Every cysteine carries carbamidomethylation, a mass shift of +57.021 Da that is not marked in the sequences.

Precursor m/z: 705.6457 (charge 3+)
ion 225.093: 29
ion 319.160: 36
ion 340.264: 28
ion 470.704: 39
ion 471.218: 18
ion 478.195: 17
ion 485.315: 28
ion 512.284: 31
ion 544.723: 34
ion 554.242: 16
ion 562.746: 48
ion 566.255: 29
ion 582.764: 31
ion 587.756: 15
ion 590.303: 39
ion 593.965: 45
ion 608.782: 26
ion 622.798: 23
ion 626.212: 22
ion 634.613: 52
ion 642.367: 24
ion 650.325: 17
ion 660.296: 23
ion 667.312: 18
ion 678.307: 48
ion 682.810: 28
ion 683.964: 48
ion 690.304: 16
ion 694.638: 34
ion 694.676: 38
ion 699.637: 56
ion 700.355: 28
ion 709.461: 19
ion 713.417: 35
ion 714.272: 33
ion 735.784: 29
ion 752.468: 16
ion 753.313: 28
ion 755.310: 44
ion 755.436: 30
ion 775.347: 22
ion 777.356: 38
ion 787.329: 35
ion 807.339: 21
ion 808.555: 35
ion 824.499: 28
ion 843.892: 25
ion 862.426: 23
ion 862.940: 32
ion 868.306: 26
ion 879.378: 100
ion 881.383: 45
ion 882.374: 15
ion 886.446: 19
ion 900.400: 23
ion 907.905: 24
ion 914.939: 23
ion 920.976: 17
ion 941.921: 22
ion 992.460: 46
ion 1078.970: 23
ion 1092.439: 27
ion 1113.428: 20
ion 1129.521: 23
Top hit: NWQHWFSHIGDWCVSR
Estimated confidence: highly likely
Next best: n/a
Modifications: only the fixed ones
Formula: C97H127N29O24S
Matched intensity: 23%
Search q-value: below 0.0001
Stretches of unproven order: N1-W2, W5-F6, G10-R16
Peak annotations:
ion 225.093: 29 [unassigned]
ion 319.160: 36 [unassigned]
ion 340.264: 28 [unassigned]
ion 470.704: 39 [unassigned]
ion 471.218: 18 [int(HWF)]
ion 478.195: 17 [unassigned]
ion 485.315: 28 [unassigned]
ion 512.284: 31 [unassigned]
ion 544.723: 34 [unassigned]
ion 554.242: 16 [unassigned]
ion 562.746: 48 [unassigned]
ion 566.255: 29 [b4]
ion 582.764: 31 [unassigned]
ion 587.756: 15 [unassigned]
ion 590.303: 39 [unassigned]
ion 593.965: 45 [unassigned]
ion 608.782: 26 [y10 2+]
ion 622.798: 23 [unassigned]
ion 626.212: 22 [unassigned]
ion 634.613: 52 [unassigned]
ion 642.367: 24 [unassigned]
ion 650.325: 17 [unassigned]
ion 660.296: 23 [unassigned]
ion 667.312: 18 [unassigned]
ion 678.307: 48 [unassigned]
ion 682.810: 28 [unassigned]
ion 683.964: 48 [unassigned]
ion 690.304: 16 [y5-NH3]
ion 694.638: 34 [unassigned]
ion 694.676: 38 [unassigned]
ion 699.637: 56 [precursor-H2O 3+]
ion 700.355: 28 [unassigned]
ion 709.461: 19 [unassigned]
ion 713.417: 35 [unassigned]
ion 714.272: 33 [unassigned]
ion 735.784: 29 [unassigned]
ion 752.468: 16 [unassigned]
ion 753.313: 28 [unassigned]
ion 755.310: 44 [unassigned]
ion 755.436: 30 [unassigned]
ion 775.347: 22 [y12 2+]
ion 777.356: 38 [unassigned]
ion 787.329: 35 [unassigned]
ion 807.339: 21 [unassigned]
ion 808.555: 35 [unassigned]
ion 824.499: 28 [unassigned]
ion 843.892: 25 [y13 2+]
ion 862.426: 23 [unassigned]
ion 862.940: 32 [unassigned]
ion 868.306: 26 [unassigned]
ion 879.378: 100 [y7]
ion 881.383: 45 [b6-H2O]
ion 882.374: 15 [b6-NH3]
ion 886.446: 19 [unassigned]
ion 900.400: 23 [unassigned]
ion 907.905: 24 [y14 2+]
ion 914.939: 23 [unassigned]
ion 920.976: 17 [unassigned]
ion 941.921: 22 [unassigned]
ion 992.460: 46 [y8]
ion 1078.970: 23 [unassigned]
ion 1092.439: 27 [unassigned]
ion 1113.428: 20 [unassigned]
ion 1129.521: 23 [y9]

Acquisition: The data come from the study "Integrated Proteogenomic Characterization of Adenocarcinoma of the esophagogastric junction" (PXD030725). The biological material was derived from Homo sapiens. Experimental condition: material: esophagogastric junction tissue. Protein cleavage by trypsin. The instrument in this experiment was autoflex.